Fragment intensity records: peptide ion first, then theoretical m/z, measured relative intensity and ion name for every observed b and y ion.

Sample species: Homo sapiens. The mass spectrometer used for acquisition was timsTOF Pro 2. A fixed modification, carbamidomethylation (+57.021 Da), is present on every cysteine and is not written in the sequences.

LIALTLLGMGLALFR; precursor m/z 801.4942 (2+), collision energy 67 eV
227.175	999 = b2
506.309	478 = y4
807.455	290 = y7
864.476	837 = y8
977.560	504 = y9
1090.644	393 = y10
1191.692	154 = y11
1375.813	239 = y13

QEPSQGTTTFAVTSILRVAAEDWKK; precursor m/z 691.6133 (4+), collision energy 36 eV
258.108	89 = b2
424.219	73 = y7 2+
442.193	57 = b4
461.287	72 = y3
570.252	64 = b5
576.314	56 = y4
608.346	80 = y10 2+
627.273	107 = b6
664.888	96 = y11 2+
705.357	104 = y5
708.404	154 = y12 2+
728.321	57 = b7
758.928	999 = y13 2+
776.394	91 = y6
808.462	490 = y14 2+
829.369	66 = b8
843.981	438 = y15 2+
847.431	24 = y7
909.473	94 = b17 2+
917.515	284 = y16 2+
930.416	105 = b9
946.499	75 = y8
968.039	172 = y17 2+
1018.562	128 = y18 2+
1077.485	70 = b10
1097.597	69 = y20 2+
1102.600	63 = y9
1148.522	47 = b11
1161.626	54 = y21 2+
1215.684	71 = y10
1247.590	40 = b12
1328.769	27 = y11
1415.801	56 = y12
1516.848	67 = y13

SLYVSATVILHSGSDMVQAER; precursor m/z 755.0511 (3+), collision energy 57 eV
364.187	154 = b3
468.216	225 = y8 2+
503.257	183 = y4
602.326	244 = y5
608.772	39 = y11 2+
733.366	308 = y6
848.393	87 = y7
935.425	459 = y8
992.447	389 = y9
1079.479	999 = y10
1216.537	768 = y11
1329.622	530 = y12
1442.706	370 = y13
1541.774	129 = y14
1642.822	241 = y15
1713.859	132 = y16
1800.891	138 = y17

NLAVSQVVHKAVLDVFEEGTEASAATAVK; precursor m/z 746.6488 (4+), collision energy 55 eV
299.171	999 = b3
317.218	237 = y3
398.240	381 = b4
418.266	486 = y4
485.272	145 = b5
489.303	355 = y5
560.340	552 = y6
647.372	276 = y7
680.409	434 = b13 2+
712.399	480 = b7
718.409	552 = y8
811.467	355 = b8
812.889	526 = y16 2+
847.452	335 = y9
925.512	342 = b17 2+
948.500	223 = y10
990.033	197 = b18 2+
1005.521	618 = y11
1018.544	138 = b19 2+
1076.621	197 = b10
1133.589	361 = b21 2+
1134.564	276 = y12
1147.658	322 = b11
1246.727	210 = b12
1250.158	66 = y24 2+
1474.838	309 = b14
1573.906	164 = b15

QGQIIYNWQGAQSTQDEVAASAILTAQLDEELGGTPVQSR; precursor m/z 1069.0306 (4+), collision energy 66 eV
262.151	534 = y2
314.146	582 = b3
390.210	619 = y3
427.230	235 = b4
540.314	262 = b5
586.331	999 = y5
586.799	582 = y11 2+
687.378	320 = y6
703.377	748 = b6
744.400	278 = y7
800.402	283 = y15 2+
801.421	566 = y8
817.420	230 = b7
907.468	294 = y17 2+
914.505	507 = y9
964.010	513 = y18 2+
999.529	417 = y19 2+
1003.500	369 = b8
1043.548	358 = y10
1078.563	166 = y21 2+
1114.082	353 = y22 2+
1131.558	278 = b9
1163.616	182 = y23 2+
1172.591	59 = y11
1188.580	417 = b10
1259.617	240 = b11
1285.651	48 = y25 2+
1287.618	310 = y12
1400.702	641 = y13
1443.720	224 = y28 2+
1474.707	363 = b13
1507.749	267 = y29 2+
1528.760	198 = y14
1575.755	176 = b14
1599.797	272 = y15
1635.808	385 = y32 2+
1700.845	107 = y16
1703.814	337 = b15
1728.848	48 = y33 2+
1813.929	214 = y17

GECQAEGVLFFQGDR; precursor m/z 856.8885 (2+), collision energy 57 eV
290.146	161 = y2
347.102	312 = b3
347.167	141 = y3
475.161	126 = b4
475.226	159 = y4
546.198	116 = b5
622.294	263 = y5
675.240	169 = b6
732.262	82 = b7
769.363	357 = y6
831.330	71 = b8
882.447	332 = y7
944.414	43 = b9
981.515	141 = y8
1038.537	999 = y9
1167.579	469 = y10
1238.551	131 = b11
1238.616	359 = y11
1366.610	133 = b12
1366.675	183 = y12
1526.706	69 = y13

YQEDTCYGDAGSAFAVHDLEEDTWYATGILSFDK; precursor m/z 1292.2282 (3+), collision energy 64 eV
292.129	631 = b2
409.208	639 = y3
421.172	467 = b3
496.240	377 = y4
536.199	819 = b4
609.324	467 = y5
722.408	442 = y6
779.430	540 = y7
797.277	221 = b6
823.391	614 = y14 2+
880.477	672 = y8
936.878	622 = b17 2+
951.515	328 = y9
960.340	180 = b7
1017.362	483 = b8
1070.497	639 = y18 2+
1114.578	565 = y10
1120.031	835 = y19 2+
1132.389	557 = b9
1155.550	450 = y20 2+
1203.426	401 = b10
1237.490	999 = b22 2+
1260.447	410 = b11
1264.603	311 = y22 2+
1288.014	483 = b23 2+
1300.657	590 = y11
1336.629	696 = y24 2+
1347.479	106 = b12
1372.148	434 = y25 2+
1401.705	336 = y12
1418.516	279 = b13
1429.661	540 = y26 2+
1458.172	655 = y27 2+
1462.585	540 = b25 2+
1516.732	532 = y13
1539.704	295 = y28 2+
1548.627	197 = b27 2+
1565.585	270 = b14
1577.138	418 = b28 2+
1619.719	565 = y29 2+
1645.774	459 = y14
1670.243	385 = y30 2+
1727.756	401 = y31 2+
1735.690	516 = b16
1774.817	475 = y15
1792.278	279 = y32 2+
1887.901	401 = y16

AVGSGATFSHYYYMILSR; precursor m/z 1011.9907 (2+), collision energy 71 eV
262.151	716 = y2
375.235	707 = y3
488.319	782 = y4
619.360	631 = y5
691.341	698 = b8
778.373	537 = b9
782.423	999 = y6
915.432	94 = b10
945.486	716 = y7
1078.495	462 = b11
1108.550	782 = y8
1245.609	358 = y9
1332.641	603 = y10
1404.622	528 = b13
1479.709	603 = y11
1580.757	292 = y12
1651.794	198 = y13
1708.815	631 = y14
1795.847	104 = y15
1852.869	254 = y16